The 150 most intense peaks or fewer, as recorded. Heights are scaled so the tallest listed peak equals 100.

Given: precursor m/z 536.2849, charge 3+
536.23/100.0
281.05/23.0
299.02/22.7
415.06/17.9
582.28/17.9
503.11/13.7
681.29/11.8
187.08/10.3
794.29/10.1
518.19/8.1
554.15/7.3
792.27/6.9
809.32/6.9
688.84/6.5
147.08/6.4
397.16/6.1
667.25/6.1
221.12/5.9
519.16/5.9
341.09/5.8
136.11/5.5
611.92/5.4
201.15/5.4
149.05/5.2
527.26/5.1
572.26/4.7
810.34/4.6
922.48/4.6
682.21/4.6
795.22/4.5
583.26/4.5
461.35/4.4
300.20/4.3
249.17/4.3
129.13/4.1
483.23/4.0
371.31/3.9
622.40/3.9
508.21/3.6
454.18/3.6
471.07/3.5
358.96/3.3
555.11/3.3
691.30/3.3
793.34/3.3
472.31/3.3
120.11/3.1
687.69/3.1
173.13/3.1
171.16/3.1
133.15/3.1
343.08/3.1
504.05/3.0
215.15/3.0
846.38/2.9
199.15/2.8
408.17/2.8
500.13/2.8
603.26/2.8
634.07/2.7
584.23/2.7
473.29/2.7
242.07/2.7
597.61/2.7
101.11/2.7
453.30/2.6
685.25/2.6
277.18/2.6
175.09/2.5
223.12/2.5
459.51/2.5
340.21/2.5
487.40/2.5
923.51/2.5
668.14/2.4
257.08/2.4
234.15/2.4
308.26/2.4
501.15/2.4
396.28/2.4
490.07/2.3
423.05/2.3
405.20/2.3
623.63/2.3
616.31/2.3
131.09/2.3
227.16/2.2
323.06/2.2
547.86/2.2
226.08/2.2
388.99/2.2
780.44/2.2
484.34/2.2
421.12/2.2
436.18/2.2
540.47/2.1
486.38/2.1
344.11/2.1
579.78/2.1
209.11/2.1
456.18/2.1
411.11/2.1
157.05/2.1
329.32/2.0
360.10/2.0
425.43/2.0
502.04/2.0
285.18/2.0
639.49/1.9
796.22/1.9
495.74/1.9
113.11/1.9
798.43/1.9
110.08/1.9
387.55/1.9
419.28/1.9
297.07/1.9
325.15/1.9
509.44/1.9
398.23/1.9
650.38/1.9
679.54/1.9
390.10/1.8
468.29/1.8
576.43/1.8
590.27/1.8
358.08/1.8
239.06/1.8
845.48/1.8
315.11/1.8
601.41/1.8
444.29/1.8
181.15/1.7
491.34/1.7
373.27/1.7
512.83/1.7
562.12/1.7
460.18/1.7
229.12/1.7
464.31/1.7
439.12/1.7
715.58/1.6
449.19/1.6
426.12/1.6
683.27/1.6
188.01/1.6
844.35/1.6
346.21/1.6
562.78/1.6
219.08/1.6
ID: DVQQTILQVGQYSK
Est. probability: 99%
Modified residues: none
Molecular formula: C70H115N19O24
Precursor mass error: -2.1 ppm
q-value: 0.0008
Protein match: ATP-dependent RNA helicase DDX4 (Ddx4, Q61496)
Position in protein: 487-500
Species: Mus musculus
Order taken from the database: D1-V2, Q4-T5, G10-Q11
Fragment matches: Imm-Y 136.11 | y1 147.08 | a2 187.08 | b2 215.15 | y2 234.15 | a3 315.11 | b3-H2O 325.15 | b3 343.08 | y3 397.16 | y3 isotope 398.23 | y7 2+ 405.20 | b4-NH3 454.18 | y4-NH3 508.21 | y9 2+ 518.19 | b5-H2O 554.15 | b5-H2O isotope 555.11 | b5 572.26 | y5 582.28 | y5 isotope 583.26 | y6 681.29 | y6 isotope 682.21 | b6 685.25 | b7 798.43 | y7 809.32 | y7 isotope 810.34 | y8 922.48 | y8 isotope 923.51

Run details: The biological material was derived from Mus musculus. Sample details: material: foetal testis; time: embryonic day 16.5; genotype: Spocd1 HA-tagged (Spocd1HA/+); treatment: benzonase; extract: anti-HA immunoprecipitation. Proteolytic enzyme: trypsin. Data were collected with HCD fragmentation on Orbitrap Fusion Lumos. Low-resolution MS/MS; allow 0.5 m/z on fragment masses.